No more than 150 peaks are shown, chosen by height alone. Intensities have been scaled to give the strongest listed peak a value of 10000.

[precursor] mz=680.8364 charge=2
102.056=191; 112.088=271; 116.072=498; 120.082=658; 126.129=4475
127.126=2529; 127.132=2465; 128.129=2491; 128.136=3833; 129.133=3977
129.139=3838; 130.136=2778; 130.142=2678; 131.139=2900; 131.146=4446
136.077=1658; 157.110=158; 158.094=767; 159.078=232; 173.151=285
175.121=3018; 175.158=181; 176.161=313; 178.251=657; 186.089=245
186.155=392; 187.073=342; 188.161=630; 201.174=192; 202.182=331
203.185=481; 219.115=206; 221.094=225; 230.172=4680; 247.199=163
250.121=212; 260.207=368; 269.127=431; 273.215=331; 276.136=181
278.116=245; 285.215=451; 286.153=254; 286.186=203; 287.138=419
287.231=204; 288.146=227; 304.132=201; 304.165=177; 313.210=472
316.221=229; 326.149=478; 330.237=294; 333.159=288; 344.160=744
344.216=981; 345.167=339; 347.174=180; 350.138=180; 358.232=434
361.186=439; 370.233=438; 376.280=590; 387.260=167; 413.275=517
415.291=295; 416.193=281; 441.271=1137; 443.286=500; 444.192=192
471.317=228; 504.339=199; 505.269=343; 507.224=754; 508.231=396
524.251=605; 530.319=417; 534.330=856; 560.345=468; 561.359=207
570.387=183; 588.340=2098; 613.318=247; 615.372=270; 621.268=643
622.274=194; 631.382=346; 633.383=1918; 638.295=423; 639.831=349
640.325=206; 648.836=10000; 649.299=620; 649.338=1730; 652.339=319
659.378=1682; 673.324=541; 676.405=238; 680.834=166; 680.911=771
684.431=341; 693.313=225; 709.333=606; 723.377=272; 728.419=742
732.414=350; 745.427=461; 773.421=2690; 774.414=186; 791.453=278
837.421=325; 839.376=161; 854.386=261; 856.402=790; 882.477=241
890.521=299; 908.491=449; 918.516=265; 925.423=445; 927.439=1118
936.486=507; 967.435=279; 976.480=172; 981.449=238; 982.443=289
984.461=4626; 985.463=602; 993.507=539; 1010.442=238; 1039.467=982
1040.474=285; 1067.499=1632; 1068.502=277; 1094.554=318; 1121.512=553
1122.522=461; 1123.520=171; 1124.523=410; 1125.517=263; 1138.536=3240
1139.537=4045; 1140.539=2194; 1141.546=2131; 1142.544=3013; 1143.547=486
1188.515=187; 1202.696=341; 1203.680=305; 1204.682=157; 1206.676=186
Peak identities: 102.056 -> Imm-E | 112.088 -> Imm-R-NH3 | 120.082 -> Imm-F | 126.129 -> tag reporter | 127.126 -> tag reporter | 127.132 -> tag reporter | 128.129 -> tag reporter | 128.136 -> tag reporter | 129.133 -> tag reporter | 129.139 -> tag reporter | 130.136 -> tag reporter | 130.142 -> tag reporter | 131.139 -> tag reporter | 131.146 -> tag reporter | 136.077 -> Imm-Y | 157.110 -> y1-H2O | 158.094 -> y1-NH3 | 175.121 -> y1 | 230.172 -> cleaved tag | 276.136 -> internal GAF | 286.153 -> y2-H2O | 287.138 -> y2-NH3 | 304.165 -> y2 | 333.159 -> internal FAN | 344.160 -> y3-NH3 | 347.174 -> internal GAFA | 350.138 -> internal YGE | 361.186 -> y3 | 370.233 -> b2-CH4SO | 441.271 -> b3-CH4SO | 505.269 -> b3 | 507.224 -> y4-NH3 | 508.231 -> y4-NH3 13C | 524.251 -> y4 | 588.340 -> b4-CH4SO | 621.268 -> y5-NH3 | 622.274 -> y5-NH3 13C | 638.295 -> y5 | 648.836 -> prec-CH4SO²⁺ | 649.338 -> prec-CH4SO²⁺ 13C | 652.339 -> b4 | 659.378 -> b5-CH4SO | 680.834 -> prec²⁺ | 709.333 -> y6 | 723.377 -> b5 | 773.421 -> b6-CH4SO | 837.421 -> b6 | 839.376 -> y7-NH3 | 856.402 -> y7 | 927.439 -> y8 | 936.486 -> b7-CH4SO | 967.435 -> y9-NH3 | 984.461 -> y9 | 985.463 -> y9 13C | 993.507 -> b8-CH4SO
Proposed sequence: (+229.16)-M(+15.99)GAFANYGER
Confidence: 0.99
Precursor mass error: +10.2 ppm | Backbone bonds with an ion: 9 of 9 | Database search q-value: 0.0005 | Cleavage: one end was not made by the enzyme | Order not shown by the fragments: none

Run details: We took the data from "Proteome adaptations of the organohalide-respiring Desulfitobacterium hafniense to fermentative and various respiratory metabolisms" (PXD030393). Species: Desulfitobacterium hafniense DCB-2. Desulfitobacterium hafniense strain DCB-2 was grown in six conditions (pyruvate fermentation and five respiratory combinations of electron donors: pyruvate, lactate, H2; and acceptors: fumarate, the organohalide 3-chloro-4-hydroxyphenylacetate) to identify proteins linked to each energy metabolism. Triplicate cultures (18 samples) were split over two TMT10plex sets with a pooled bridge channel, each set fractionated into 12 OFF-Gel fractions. The peptides result from digestion with trypsin. MS instrument: Orbitrap Fusion Lumos | fragmentation: HCD.